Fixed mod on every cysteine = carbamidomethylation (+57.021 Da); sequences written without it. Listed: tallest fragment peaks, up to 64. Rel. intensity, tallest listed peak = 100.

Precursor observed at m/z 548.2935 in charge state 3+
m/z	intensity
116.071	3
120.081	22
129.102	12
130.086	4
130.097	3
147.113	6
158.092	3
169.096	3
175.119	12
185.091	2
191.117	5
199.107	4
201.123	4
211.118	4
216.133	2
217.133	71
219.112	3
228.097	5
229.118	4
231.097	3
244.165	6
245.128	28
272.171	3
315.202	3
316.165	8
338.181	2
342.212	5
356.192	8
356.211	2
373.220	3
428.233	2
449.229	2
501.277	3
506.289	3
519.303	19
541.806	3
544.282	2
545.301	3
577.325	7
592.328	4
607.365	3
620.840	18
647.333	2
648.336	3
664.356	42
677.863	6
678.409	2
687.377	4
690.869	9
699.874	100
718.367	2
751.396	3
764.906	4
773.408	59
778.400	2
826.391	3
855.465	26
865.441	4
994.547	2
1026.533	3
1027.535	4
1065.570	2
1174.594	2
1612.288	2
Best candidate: PFASSAARPAAAATPTR
Match confidence: secure
Competing matches: nothing close
PTMs: none; Theoretical neutral mass: 1641.8587 Da; Precursor error: -0.0 ppm; Explained intensity: 75%; Bonds covered: 13 of 16; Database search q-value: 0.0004; Observed mass: 1641.859 Da; Order not fixed by the main ion series: P9-A10, A13-T14, P15-T16
Peak labels:
116.071	3	none
120.081	22	imm F
129.102	12	none
130.086	4	none
130.097	3	none
147.113	6	none
158.092	3	y1-NH3+
169.096	3	int(PA)
175.119	12	y1+
185.091	2	none
191.117	5	int(FA-CO)
199.107	4	int(TP)
201.123	4	none
211.118	4	none
216.133	2	none
217.133	71	a2+
219.112	3	int(FA)
228.097	5	none
229.118	4	none
231.097	3	none
244.165	6	none
245.128	28	b2+
272.171	3	none
315.202	3	none
316.165	8	b3+
338.181	2	none
342.212	5	none
356.192	8	y3-NH3+
356.211	2	none
373.220	3	y3+
428.233	2	y9++
449.229	2	none
501.277	3	none
506.289	3	y10++
519.303	19	none
541.806	3	y11++
544.282	2	none
545.301	3	y5+
577.325	7	y12++
592.328	4	none
607.365	3	none
620.840	18	y13++
647.333	2	none
648.336	3	none
664.356	42	y14++
677.863	6	none
678.409	2	none
687.377	4	y7+
690.869	9	y15-H2O++
699.874	100	y15++
718.367	2	none
751.396	3	none
764.906	4	none
773.408	59	y16++
778.400	2	none
826.391	3	none
855.465	26	y9+
865.441	4	none
994.547	2	y10-NH3+
1026.533	3	none
1027.535	4	b11+
1065.570	2	y11-NH3+
1174.594	2	none
1612.288	2	none

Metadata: Taxon: Sparus aurata. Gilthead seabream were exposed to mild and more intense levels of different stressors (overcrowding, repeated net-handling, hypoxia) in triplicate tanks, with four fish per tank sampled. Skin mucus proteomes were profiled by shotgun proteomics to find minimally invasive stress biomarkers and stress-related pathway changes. Sample conditions: material: skin mucus; treatment: hypoxia. The peptides come from proteins digested with trypsin. Spectrometer: Q Exactive.